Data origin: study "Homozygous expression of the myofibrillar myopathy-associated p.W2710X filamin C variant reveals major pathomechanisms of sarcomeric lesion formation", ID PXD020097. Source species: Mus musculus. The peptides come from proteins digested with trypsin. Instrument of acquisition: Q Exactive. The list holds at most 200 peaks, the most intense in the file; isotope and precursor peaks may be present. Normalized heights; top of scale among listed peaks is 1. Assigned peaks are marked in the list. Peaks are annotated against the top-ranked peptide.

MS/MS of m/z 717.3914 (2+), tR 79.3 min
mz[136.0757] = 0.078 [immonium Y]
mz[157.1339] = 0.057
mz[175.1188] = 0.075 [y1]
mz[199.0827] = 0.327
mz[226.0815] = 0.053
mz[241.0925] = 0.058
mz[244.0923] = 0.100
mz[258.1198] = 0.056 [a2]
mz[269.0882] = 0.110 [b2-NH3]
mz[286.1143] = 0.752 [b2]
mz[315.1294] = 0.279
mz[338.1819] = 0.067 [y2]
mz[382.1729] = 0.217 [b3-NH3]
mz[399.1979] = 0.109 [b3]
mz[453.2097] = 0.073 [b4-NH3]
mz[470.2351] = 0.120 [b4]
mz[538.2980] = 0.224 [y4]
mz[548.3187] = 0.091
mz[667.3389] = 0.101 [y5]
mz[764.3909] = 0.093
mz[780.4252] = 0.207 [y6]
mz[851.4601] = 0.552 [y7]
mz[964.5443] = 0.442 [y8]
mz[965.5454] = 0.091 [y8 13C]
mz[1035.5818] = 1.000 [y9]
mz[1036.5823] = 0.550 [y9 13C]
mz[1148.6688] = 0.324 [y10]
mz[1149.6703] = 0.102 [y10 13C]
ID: [Carbamidomethyl]-NNIALALEVTYR
Chance of being right: 40%
Could also be: none found